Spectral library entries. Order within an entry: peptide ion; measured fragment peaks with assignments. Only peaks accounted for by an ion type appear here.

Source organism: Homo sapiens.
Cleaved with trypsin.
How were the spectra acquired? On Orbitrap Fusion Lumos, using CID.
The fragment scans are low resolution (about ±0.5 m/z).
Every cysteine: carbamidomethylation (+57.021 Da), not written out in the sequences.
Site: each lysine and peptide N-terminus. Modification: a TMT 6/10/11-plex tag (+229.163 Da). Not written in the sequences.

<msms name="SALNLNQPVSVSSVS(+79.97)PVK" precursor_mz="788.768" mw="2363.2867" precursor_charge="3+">
<masses>376.3 485.8 506.8 572.3 573.4 584.0 600.2 648.9 668.0 697.8 720.2 739.4 740.4 827.4 842.3 847.8 925.3 970.5 1012.4 1166.5 1167.6 1352.7</masses>
<heights>232 294 115 415 114 448 135 105 999 234 175 884 317 130 113 127 132 858 350 191 160 113</heights>
<ann>"y1" "b7^2" "y7^2" "y3" "y3 13C" "b9^2" "y9^2 or y10-98^2" "y11-98^2" "b11-18^2" "y11^2" "b12^2" "y4" "y4 13C" "y6-98" "b6" "b15-98^2" "y6" "b7" "y7" "b9" "b9 13C" "b11"</ann>
</msms>
Estimated probability: 99%

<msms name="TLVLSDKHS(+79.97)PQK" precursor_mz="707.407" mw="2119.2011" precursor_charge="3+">
<masses>376.2 444.2 543.3 601.3 608.1 622.8 631.7 656.3 689.2 711.4 789.6 823.9 846.4 858.4</masses>
<heights>254 176 241 999 336 276 265 288 335 535 235 168 163 849</heights>
<ann>"y1" "b2" "b3" "y3" "b7^2" "y6-18^2" "y6^2" "b4" "y7^2" "b9-98^2" "y9^2" "b11-98^2" "y11-98^2" "b6"</ann>
</msms>
Estimated probability: 99%